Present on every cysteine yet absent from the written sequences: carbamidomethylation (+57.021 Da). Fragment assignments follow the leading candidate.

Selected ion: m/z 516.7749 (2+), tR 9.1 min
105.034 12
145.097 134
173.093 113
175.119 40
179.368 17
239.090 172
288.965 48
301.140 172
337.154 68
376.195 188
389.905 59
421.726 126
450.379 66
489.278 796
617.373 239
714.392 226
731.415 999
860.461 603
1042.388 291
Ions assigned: {"175.12": "y1 +R", "376.20": "y3 +SN", "489.28": "y4 +L", "617.37": "y5 +K", "731.42": "y6 +N", "860.46": "y7 +E", "173.09": "b2 +TA", "714.39": "y6-NH3", "421.73": "y7-H2O²⁺", "145.10": "a2"}
Likeliest peptide: TAENKLSNR - firm, 99%
Modified residues: none | Elemental formula: C41H73N15O16 | Error: -0.7 ppm | Matched intensity: 79% | Cleavages seen: 6 of 8 | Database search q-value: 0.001 | Order not fixed by the main ion series: T1-A2, S7-N8

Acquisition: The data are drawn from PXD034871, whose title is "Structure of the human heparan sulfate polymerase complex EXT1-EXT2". The origin of the sample is Homo sapiens. Conditions of this sample: strain: FreeStyle 293-F; material: purified recombinant protein complex (EXT1-EXT2); genotype: co-expression of N-terminally truncated EXT1 and EXT2 (His-tagged, secreted); extract: in-gel trypsin digest. The enzyme used for digestion was trypsin. The instrument used was Q Exactive.